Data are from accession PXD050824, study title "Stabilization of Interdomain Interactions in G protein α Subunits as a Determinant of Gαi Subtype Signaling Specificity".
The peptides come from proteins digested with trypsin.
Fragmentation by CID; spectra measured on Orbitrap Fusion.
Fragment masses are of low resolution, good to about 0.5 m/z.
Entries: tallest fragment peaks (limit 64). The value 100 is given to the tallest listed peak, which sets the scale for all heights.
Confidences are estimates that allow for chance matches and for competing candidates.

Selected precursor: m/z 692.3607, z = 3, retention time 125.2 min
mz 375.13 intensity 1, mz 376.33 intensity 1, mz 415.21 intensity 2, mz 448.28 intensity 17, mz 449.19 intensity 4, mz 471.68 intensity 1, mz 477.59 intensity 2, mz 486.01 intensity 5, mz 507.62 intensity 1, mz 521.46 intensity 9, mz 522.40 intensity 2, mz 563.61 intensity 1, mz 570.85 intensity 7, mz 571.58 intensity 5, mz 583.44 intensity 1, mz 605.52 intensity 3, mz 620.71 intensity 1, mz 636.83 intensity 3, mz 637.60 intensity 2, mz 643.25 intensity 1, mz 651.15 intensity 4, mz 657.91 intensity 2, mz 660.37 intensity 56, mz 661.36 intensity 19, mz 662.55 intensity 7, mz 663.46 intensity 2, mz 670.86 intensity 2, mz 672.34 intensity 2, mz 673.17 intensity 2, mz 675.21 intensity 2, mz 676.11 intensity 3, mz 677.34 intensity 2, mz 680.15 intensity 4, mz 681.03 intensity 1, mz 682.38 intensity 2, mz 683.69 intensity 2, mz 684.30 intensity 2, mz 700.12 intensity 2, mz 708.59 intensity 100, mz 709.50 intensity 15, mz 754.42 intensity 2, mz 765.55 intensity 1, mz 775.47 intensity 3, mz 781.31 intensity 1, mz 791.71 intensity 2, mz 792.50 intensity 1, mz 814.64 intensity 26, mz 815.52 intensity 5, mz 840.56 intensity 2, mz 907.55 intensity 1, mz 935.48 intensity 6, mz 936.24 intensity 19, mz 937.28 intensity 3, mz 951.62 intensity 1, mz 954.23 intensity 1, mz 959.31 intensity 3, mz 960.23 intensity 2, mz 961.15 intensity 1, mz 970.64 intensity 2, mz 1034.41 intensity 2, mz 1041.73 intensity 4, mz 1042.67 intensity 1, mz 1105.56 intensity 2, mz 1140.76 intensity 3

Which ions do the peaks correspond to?
708.59 b10++; 660.37 y5+; 814.64 b12++; 661.36 y5+ isotope; 448.28 y3+; 521.46 b7++; 570.85 b8++; 935.48 y7+; 486.01 b6++; 651.15 b9++; 1041.73 b7+; 449.19 y3+ isotope; 1140.76 b8+; 775.47 y6+; 1105.56 y9+; 840.56 b5-NH3+; 1042.67 b7+ isotope

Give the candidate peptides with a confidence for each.
[TMT6plex]-LRPNFLAVC[Carbamidomethyl]DPDWSR
Assignment confidence: 99%

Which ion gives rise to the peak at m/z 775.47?
m/z 775.47 represents y6+, namely the last 6 residues (DPDWSR), charge 1+.